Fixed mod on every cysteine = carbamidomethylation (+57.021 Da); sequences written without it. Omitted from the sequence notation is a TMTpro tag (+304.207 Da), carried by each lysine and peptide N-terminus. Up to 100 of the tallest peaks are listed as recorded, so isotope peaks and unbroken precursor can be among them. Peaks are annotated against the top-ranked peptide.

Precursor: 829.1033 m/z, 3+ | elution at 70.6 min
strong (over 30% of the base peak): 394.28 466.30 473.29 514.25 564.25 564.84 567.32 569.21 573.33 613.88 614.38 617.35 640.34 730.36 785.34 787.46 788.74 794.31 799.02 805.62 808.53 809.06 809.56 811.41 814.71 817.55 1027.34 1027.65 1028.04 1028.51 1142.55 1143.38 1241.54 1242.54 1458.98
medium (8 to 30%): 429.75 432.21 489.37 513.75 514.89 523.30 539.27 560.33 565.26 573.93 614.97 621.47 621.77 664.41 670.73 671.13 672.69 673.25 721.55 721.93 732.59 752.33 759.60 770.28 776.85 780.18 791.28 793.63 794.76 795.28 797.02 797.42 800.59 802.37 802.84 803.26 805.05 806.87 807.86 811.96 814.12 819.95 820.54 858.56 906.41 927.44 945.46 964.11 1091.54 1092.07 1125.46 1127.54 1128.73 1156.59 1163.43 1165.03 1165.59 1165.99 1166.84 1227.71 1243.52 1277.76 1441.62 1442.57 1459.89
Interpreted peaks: 432.21: y3 | 569.21: y4 | 640.34: y5 | 1142.55: y11 | 1241.54: y12 | 621.47: y12^2 | 670.73: y13^2 | 1441.62: y14 | 721.55: y14^2 | 814.71: y16^2 | 567.32: y17^3 | 489.37: b2 | 560.33: b3 | 617.35: b4 | 787.46: b6 | 858.56: b7 | 672.69: b12^2 | 1458.98: b13 | 1027.65: b20^2 | 1091.54: b21^2 | 1156.59: b22^2 | 752.33: y6-NH3 | 1125.46: y11-NH3 | 613.88: b11-H2O^2 | 514.25: y15^3 or y10^2 | 730.36: b13^2 or b5 | 1143.38: y11 M+1 | 1459.89: b13 M+1
Proposed sequence: ALAGLGASVTVVDGGSGEAHQER, very high, 99%
Modified residues: only the fixed ones
Calculated mass: 2484.2893 Da
Intensity explained: 33%
Cleavages seen: 15 of 22
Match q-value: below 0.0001
Taxon: Streptomyces formicae
Measured neutral mass: 2484.288 Da
Residues the ladder does not order: A1-L2, L5-G6, S8-V9, G14-E18

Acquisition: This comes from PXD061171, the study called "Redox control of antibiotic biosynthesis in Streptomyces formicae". Sample: Streptomyces formicae. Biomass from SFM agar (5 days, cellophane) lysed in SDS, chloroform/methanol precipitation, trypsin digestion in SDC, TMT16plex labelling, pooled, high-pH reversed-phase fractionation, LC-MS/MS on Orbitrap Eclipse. Conditions of this sample: material: whole-cell biomass; medium: SFM agar; time: 5 days growth. Proteins were digested with trypsin. Measured on Orbitrap Eclipse (CID). The fragment scans are low resolution (about ±0.5 m/z).